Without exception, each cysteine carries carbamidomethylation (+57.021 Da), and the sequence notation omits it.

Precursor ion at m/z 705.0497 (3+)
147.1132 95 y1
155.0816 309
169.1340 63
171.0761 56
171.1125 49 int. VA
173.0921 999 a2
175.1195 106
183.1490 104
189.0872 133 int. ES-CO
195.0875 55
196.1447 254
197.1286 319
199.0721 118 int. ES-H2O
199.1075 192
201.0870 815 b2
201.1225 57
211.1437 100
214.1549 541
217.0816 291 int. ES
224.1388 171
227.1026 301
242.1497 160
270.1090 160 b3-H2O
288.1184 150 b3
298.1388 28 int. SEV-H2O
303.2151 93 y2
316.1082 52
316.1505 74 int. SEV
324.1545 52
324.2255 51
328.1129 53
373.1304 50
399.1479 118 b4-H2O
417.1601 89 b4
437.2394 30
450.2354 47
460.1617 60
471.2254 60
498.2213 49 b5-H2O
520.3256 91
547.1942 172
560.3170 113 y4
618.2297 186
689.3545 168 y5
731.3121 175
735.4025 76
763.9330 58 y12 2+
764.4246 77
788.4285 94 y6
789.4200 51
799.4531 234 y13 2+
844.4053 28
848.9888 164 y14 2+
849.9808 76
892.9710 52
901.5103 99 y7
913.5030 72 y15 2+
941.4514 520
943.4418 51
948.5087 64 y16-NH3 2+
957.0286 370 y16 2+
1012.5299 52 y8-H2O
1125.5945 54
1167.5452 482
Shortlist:
#1 AESEVANLRLELVEQERK [very strong]
Modified residues: none; Chemical formula: C89H153N27O32; Calculated monoisotopic mass: 2112.1175 Da; Bond coverage: 11 of 17; Protein's organism: Homo sapiens

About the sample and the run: Sample organism: Homo sapiens. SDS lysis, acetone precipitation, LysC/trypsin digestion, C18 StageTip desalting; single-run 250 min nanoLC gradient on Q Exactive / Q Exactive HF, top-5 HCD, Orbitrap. Enzyme used for proteolysis: trypsin. Acquired with HCD fragmentation.